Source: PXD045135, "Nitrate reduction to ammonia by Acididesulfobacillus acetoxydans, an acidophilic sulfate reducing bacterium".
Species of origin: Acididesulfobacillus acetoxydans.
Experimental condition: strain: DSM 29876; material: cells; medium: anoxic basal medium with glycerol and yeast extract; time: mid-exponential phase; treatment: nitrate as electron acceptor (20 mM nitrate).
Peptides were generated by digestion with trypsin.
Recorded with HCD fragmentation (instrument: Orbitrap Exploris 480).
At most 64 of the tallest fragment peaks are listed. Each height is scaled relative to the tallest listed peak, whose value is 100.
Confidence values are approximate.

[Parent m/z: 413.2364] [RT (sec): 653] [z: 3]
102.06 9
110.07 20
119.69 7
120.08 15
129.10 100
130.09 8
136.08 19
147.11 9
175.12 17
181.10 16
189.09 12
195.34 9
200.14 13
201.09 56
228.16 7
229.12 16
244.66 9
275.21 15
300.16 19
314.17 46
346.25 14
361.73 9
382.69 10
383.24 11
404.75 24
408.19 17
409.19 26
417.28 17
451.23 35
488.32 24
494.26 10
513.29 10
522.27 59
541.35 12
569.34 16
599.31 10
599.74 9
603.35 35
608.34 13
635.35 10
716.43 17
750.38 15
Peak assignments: 147.11 is y1; 275.21 is y2; 346.25 is y3; 417.28 is y4; 488.32 is y5; 244.66 is y5^2; 603.35 is y6; 716.43 is y7; 451.23 is b5; 522.27 is b6; 635.35 is b7; 750.38 is b8; 129.10 is y1-H2O; 130.09 is y1-NH3; 300.16 is internal ALD
Possible identities: {"AT[-18.0106]PQAALDAAAKK": 0.80}
Observed mass: 1236.687 Da